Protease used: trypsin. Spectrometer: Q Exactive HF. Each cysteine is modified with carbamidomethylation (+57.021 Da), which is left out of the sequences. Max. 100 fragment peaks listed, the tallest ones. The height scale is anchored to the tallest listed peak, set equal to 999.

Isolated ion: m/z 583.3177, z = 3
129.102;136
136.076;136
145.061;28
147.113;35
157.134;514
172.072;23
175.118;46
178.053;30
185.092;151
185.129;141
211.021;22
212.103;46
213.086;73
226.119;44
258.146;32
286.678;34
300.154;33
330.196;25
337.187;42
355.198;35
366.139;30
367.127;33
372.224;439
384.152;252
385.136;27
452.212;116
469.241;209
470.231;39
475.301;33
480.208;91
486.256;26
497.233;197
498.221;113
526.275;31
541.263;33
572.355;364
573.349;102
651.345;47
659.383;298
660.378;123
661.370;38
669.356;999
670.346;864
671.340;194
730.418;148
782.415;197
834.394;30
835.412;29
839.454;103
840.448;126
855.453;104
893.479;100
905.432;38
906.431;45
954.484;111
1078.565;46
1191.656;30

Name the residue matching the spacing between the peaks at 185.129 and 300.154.
It works out to 115.025, which fits asparagine (N) with deamidation (residue mass 115.027).

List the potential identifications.
AIN(+0.98)EKLGQYASPTAKR
Conf.: 99%

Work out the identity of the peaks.
157.134 is a2+, 572.355 is y5+, 659.383 is y6+, 782.415 is y14++, 730.418 is y7+, 185.129 is b2+, 136.076 is imm(Y), 660.378 is y12++, 855.453 is b8+, 893.479 is y8+, 175.118 is y1+, 1078.565 is y10+, 355.198 is b7-H2O++, 286.678 is y5++, 300.154 is b3+, 475.301 is y4+, 1191.656 is y11+, 486.256 is int(IN(+0.98)EK), 330.196 is y6++